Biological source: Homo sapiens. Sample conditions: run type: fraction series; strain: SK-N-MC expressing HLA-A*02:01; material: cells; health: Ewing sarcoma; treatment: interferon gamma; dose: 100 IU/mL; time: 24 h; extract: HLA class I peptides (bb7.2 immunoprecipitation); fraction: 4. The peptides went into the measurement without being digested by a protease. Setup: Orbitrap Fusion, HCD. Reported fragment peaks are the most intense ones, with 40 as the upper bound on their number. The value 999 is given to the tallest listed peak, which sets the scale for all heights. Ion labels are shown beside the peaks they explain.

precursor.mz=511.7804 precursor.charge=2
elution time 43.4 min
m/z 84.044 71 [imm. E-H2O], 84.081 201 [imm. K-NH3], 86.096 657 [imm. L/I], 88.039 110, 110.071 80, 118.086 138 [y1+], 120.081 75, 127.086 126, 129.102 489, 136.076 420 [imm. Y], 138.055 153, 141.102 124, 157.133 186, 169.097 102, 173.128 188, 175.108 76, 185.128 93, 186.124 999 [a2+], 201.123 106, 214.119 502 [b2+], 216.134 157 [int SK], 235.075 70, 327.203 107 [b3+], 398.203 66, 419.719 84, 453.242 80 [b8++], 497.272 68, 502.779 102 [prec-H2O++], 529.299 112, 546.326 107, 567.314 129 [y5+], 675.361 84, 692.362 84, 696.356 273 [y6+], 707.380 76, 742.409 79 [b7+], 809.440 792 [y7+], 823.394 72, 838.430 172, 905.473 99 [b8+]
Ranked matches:
1. NVIESKAYV (0.99)
Elemental formula: C46H75N11O15 | Mass error: +1.8 ppm | Species: Homo sapiens | Stretches of unproven order: N1-V2, S5-A7